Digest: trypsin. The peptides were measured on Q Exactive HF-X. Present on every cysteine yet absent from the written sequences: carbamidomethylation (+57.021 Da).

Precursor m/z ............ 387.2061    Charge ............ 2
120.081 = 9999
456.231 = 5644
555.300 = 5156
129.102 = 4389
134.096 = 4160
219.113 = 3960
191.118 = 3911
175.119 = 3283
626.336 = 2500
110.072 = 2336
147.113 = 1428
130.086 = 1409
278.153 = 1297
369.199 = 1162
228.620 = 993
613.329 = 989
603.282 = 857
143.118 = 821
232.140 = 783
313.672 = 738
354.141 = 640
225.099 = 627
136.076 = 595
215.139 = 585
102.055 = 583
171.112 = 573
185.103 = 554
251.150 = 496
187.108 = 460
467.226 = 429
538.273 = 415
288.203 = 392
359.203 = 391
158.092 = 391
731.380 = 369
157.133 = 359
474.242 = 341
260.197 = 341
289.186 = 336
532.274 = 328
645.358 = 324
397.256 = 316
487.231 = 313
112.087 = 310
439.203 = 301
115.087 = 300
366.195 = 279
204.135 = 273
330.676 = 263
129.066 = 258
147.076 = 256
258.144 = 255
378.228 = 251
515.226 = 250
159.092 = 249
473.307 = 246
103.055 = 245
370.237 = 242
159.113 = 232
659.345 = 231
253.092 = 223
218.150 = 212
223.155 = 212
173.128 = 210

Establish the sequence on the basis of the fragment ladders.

The precursor at m/z 387.2061, charge 2+, has a neutral mass of 772.398 Da.

The y-ion series, read from the C-terminus, with a start of 19.018 (water plus a proton):
y1 175.119: +156.101 = R
y2 232.140: +57.021 = G
y3 369.199: +137.059 = H
y4 456.231: +87.032 = S
y5 555.300: +99.069 = V
y6 626.336: +71.036 = A
Spacing between the final y ion and MH+: 147.07 = F

With a calculated mass of 772.398 Da, FAVSHGR is the matched peptide.

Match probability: 99%
Fragment ions:
175.119 y1
232.140 y2
369.199 y3
456.231 y4
228.620 y4++
555.300 y5
278.153 y5++
626.336 y6
313.672 y6++
219.113 b2
158.092 y1-NH3
439.203 y4-NH3
538.273 y5-NH3
191.118 a2
143.118 int(AV-CO)
159.113 int(VS-CO)
171.112 int(AV)
187.108 int(VS)
225.099 int(SH)
258.144 int(AVS)
110.072 imm H
112.087 imm R-NH3
120.081 imm F